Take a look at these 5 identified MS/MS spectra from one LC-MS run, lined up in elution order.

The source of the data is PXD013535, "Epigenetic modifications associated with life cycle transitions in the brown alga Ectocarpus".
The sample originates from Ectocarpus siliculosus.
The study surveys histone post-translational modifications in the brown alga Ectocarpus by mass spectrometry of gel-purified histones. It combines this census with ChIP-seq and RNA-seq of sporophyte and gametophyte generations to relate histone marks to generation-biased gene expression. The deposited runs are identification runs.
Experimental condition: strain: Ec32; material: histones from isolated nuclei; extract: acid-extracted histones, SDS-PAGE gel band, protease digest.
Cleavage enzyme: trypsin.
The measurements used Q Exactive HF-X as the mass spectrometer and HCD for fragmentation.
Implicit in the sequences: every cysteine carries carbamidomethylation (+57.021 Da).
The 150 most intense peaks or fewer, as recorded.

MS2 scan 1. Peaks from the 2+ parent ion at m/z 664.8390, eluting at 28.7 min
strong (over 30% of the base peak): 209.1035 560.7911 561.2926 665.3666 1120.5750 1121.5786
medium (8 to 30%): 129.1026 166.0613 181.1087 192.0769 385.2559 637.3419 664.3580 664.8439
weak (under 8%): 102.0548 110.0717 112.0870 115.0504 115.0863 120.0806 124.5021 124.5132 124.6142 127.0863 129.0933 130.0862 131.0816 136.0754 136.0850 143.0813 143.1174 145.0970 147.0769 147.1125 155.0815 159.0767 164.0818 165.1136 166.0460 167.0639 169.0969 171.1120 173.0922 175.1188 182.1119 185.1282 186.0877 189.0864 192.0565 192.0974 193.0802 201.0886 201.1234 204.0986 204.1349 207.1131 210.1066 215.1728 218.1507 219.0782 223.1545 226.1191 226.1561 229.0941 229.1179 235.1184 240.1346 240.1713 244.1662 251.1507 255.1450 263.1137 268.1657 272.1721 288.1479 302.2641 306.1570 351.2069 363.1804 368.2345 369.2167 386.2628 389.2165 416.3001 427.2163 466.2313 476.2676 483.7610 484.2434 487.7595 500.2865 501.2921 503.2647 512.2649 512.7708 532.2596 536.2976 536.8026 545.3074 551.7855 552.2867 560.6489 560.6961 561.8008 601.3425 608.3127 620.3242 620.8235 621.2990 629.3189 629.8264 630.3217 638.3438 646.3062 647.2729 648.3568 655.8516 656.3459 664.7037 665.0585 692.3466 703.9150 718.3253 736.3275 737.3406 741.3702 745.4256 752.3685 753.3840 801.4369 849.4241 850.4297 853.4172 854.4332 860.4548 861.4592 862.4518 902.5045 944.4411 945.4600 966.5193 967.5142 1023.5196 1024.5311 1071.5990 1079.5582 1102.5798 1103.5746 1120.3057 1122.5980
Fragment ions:
m/z 209.1035: b2
m/z 1120.5750: y10
m/z 560.7911: y10++
m/z 1121.5786: y10 iso1
m/z 561.2926: y10++ iso1
m/z 181.1087: a2
m/z 664.8439: prec++
m/z 637.3419: y5
m/z 385.2559: y3
m/z 110.0717: immonium H
m/z 1023.5196: y9
m/z 210.1066: b2 iso1
m/z 175.1188: y1
m/z 272.1721: y2
m/z 484.2434: int PGLTD
m/z 512.2649: y9++
m/z 551.7855: y10-H2O++
m/z 853.4172: y7
m/z 155.0815: int PG
m/z 638.3438: y5 iso1
m/z 752.3685: y6
m/z 552.2867: y10-H2O++ iso1
m/z 629.3189: y11++
m/z 268.1657: int PGL
m/z 1024.5311: y9 iso1
m/z 621.2990: int PGLTDH
m/z 500.2865: y4
m/z 235.1184: int HP
m/z 182.1119: a2 iso1
m/z 143.1174: int GL-CO
m/z 512.7708: y9++ iso1
m/z 201.1234: int DL-CO
m/z 386.2628: y3 iso1
m/z 306.1570: b3
m/z 112.0870: immonium R-NH3
m/z 255.1450: y2-NH3
m/z 629.8264: y11++ iso1
m/z 363.1804: b4
m/z 369.2167: int PGLT
m/z 427.2163: y7++
m/z 127.0863: int PG-CO
m/z 229.1179: int DL
m/z 501.2921: y4 iso1
m/z 503.2647: y9-H2O++
m/z 171.1120: int GL
m/z 288.1479: b3-H2O
Plausible peptides: {"AHPGLTDHDLPR": "very high, 99%"}
Formula: C57H89N19O18
Species: Ectocarpus siliculosus
Observed mass: 1327.663 Da

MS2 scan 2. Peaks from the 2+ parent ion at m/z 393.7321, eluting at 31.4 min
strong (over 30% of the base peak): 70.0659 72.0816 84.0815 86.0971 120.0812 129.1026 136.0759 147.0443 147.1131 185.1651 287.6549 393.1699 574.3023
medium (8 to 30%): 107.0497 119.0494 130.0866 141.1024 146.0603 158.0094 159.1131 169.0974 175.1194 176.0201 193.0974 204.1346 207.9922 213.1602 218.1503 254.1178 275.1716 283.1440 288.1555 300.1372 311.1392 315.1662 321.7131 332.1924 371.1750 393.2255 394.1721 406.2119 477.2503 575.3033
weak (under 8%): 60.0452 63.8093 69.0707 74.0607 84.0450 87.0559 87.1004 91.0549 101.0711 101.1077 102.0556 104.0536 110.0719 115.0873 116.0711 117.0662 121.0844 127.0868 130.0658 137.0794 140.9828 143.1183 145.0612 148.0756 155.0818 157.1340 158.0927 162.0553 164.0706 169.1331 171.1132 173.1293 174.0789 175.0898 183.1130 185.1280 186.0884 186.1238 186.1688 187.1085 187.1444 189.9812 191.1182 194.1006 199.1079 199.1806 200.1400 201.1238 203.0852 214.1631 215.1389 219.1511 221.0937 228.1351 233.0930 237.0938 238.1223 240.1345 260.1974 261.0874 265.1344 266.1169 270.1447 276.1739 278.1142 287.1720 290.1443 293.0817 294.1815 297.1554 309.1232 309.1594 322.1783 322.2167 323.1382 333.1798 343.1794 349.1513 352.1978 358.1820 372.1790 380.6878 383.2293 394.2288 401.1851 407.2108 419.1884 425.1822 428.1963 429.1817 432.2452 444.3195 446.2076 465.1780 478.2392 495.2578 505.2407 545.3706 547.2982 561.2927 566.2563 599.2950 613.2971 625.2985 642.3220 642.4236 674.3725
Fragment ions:
m/z 185.1651: a2
m/z 86.0971: immonium L/I
m/z 129.1026: y1-H2O
m/z 287.6549: y6++
m/z 574.3023: y6
m/z 72.0816: immonium V
m/z 147.1131: y1
m/z 70.0659: immonium P
m/z 84.0815: immonium K-NH3
m/z 130.0866: y1-NH3
m/z 213.1602: b2
m/z 406.2119: y4
m/z 275.1716: y3
m/z 477.2503: y5
m/z 300.1372: int PAM
m/z 204.1346: y2
m/z 288.1555: y6++ iso1
m/z 371.1750: int PAMA
m/z 575.3033: y6 iso1
m/z 186.1688: a2 iso1
m/z 186.1238: y2-H2O
m/z 87.1004: immonium L/I iso1
m/z 428.1963: int PAMAG
m/z 101.1077: immonium K
m/z 276.1739: y3 iso1
m/z 104.0536: immonium M
m/z 214.1631: b2 iso1
m/z 187.1085: y2-NH3
m/z 372.1790: int PAMA iso1
Plausible peptides: {"VIPAMAGK": "very high, 99%"}
Formula: C35H63N9O9S
Species: Ectocarpus siliculosus
Observed mass: 785.450 Da

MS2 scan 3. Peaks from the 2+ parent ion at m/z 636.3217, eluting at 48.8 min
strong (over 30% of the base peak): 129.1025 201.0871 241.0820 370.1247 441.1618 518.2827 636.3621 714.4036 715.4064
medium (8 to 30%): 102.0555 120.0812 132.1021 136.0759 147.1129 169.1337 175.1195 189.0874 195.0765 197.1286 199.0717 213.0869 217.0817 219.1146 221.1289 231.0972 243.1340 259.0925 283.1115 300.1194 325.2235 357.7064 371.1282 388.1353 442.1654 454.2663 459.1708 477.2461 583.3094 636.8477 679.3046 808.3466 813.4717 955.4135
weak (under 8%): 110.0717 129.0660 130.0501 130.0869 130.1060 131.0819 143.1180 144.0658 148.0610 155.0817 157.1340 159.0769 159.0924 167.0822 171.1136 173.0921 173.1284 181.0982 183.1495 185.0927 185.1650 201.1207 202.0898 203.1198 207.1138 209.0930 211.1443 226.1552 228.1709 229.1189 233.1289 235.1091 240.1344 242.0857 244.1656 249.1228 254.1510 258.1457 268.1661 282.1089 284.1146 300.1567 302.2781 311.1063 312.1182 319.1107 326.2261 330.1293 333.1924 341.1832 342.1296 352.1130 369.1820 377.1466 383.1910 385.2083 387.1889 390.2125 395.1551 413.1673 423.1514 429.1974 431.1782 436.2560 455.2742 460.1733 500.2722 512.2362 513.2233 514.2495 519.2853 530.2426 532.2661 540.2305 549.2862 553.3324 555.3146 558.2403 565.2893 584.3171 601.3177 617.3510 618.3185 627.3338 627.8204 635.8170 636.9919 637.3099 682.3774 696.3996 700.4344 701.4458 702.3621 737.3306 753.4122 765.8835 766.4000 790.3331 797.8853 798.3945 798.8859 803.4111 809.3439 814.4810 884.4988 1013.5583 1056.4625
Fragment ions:
m/z 714.4036: y6
m/z 370.1247: b3-H2O
m/z 241.0820: b2-H2O
m/z 441.1618: b4-H2O
m/z 518.2827: y4
m/z 201.0871: int EA
m/z 715.4064: y6 iso1
m/z 454.2663: int PVKE
m/z 259.0925: b2
m/z 583.3094: int PVKEE
m/z 325.2235: int PVK
m/z 102.0555: a1
m/z 231.0972: a2
m/z 459.1708: b4
m/z 388.1353: b3
m/z 197.1286: int VP
m/z 132.1021: y1
m/z 169.1337: int VP-CO
m/z 813.4717: y7
m/z 357.7064: y6++
m/z 371.1282: b3-H2O iso1
m/z 442.1654: b4-H2O iso1
m/z 243.1340: y2-H2O
m/z 696.3996: y6-H2O
m/z 519.2853: y4 iso1
m/z 330.1293: int EEA
m/z 240.1344: int KE-H2O
m/z 584.3171: int PVKEE iso1
m/z 258.1457: int KE
m/z 143.1180: int AV-CO
m/z 429.1974: int EEAV
m/z 530.2426: a5
m/z 171.1136: int AV
m/z 300.1567: int EAV
m/z 387.1889: int KEE
m/z 558.2403: b5
m/z 242.0857: b2-H2O iso1
m/z 617.3510: y5
m/z 455.2742: int PVKE iso1
m/z 814.4810: y7 iso1
m/z 268.1661: int AVP
m/z 1013.5583: y9
m/z 460.1733: b4 iso1
m/z 312.1182: int EEA-H2O
m/z 173.0921: int EA-CO
m/z 228.1709: int VK
m/z 326.2261: int PVK iso1
m/z 540.2305: b5-H2O
m/z 500.2722: y4-H2O
m/z 202.0898: int EA iso1
m/z 431.1782: a4
Plausible peptides: {"EEEAVPVKEEL": "very high, 99%"}
Formula: C55H90N12O22
Species: Ectocarpus siliculosus
Observed mass: 1270.629 Da

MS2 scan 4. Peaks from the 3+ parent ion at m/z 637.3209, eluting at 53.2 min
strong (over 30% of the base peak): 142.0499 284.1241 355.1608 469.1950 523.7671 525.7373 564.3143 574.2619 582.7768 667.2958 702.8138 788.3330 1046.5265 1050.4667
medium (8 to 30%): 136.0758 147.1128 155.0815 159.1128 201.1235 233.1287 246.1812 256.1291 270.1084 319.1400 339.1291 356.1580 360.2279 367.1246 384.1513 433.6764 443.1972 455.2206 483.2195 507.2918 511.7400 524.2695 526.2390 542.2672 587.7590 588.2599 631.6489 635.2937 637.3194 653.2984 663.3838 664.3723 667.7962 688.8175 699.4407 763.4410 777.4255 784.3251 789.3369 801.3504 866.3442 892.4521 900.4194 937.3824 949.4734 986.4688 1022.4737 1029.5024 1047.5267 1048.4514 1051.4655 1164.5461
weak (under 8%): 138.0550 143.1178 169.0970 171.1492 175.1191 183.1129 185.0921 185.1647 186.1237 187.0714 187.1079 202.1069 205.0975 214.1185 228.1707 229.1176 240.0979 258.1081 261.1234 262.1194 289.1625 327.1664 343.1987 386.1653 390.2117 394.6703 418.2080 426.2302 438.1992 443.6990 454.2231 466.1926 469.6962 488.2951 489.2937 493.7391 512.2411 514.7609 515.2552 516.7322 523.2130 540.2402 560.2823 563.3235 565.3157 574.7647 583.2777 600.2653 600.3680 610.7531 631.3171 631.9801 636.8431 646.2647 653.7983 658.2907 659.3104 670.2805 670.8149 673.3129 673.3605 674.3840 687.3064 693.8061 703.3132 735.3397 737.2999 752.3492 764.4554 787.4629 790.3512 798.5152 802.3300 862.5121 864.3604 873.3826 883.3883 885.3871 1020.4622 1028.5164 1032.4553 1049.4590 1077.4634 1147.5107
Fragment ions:
m/z 574.2619: b10++
m/z 788.3330: b7
m/z 147.1128: y1
m/z 136.0758: immonium Y
m/z 637.3194: prec+++
m/z 763.4410: y7
m/z 443.1972: b8++
m/z 664.3723: y6
m/z 542.2672: b5
m/z 789.3369: b7 iso1
m/z 246.1812: y2
m/z 1048.4514: b9
m/z 631.6489: prec-NH3+++
m/z 699.4407: y7-CH4SO
m/z 862.5121: y8
m/z 574.7647: b10++ iso1
m/z 631.3171: prec-H2O+++
m/z 563.3235: y5
m/z 394.6703: b7++
m/z 1147.5107: b10
m/z 1049.4590: b9 iso1
m/z 673.3129: b6
m/z 600.3680: y6-CH4SO
m/z 631.9801: prec-NH3+++ iso1
m/z 443.6990: b8++ iso1
m/z 885.3871: b8
m/z 386.1653: b7-NH3++
m/z 1020.4622: a9
m/z 228.1707: y2-H2O
Plausible peptides: {"RPSSNMDPYVVTGM[Oxidation]IVK": "high, 90%"}
Formula: C82H136N22O26S2
Observed mass: 1908.941 Da

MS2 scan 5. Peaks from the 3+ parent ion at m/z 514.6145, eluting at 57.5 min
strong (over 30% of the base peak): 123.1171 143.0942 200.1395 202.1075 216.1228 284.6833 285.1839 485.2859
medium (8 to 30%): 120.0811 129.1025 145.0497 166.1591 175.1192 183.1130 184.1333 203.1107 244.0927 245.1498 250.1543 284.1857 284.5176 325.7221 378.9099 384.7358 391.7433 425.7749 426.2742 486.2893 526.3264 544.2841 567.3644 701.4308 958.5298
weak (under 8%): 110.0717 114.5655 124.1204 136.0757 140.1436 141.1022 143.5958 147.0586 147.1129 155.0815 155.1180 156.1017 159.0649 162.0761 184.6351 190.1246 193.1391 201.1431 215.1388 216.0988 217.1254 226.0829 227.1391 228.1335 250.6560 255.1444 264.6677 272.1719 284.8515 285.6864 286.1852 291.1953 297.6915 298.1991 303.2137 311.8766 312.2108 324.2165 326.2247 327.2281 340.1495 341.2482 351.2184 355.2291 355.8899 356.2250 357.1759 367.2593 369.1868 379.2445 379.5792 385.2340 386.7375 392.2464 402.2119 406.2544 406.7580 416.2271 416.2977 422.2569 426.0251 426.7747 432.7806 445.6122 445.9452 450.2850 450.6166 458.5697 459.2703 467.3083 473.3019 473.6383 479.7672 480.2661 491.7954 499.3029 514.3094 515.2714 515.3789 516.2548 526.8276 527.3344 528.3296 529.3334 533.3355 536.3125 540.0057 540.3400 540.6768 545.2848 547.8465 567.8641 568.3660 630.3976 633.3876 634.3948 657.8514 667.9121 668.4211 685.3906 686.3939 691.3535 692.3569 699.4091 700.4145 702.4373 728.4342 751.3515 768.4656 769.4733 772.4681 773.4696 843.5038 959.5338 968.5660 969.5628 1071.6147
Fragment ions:
m/z 200.1395: a2
m/z 701.4308: y6
m/z 175.1192: y1
m/z 958.5298: y9
m/z 772.4681: y7
m/z 228.1335: b2
m/z 843.5038: y8
m/z 479.7672: y9++
m/z 959.5338: y9 iso1
m/z 630.3976: y5
m/z 416.2977: y3
m/z 1071.6147: y10
m/z 422.2569: y8++
m/z 536.3125: y10++
m/z 351.2184: y6++
m/z 702.4373: y6 iso1
m/z 201.1431: a2 iso1
m/z 773.4696: y7 iso1
m/z 386.7375: y7++
m/z 303.2137: y2
m/z 480.2661: y9++ iso1
m/z 657.8514: y12++
Plausible peptides: {"NLNELDAAADVIKR": "high, 90%"}
Formula: C65H112N20O23
Species: Ectocarpus siliculosus
Observed mass: 1540.822 Da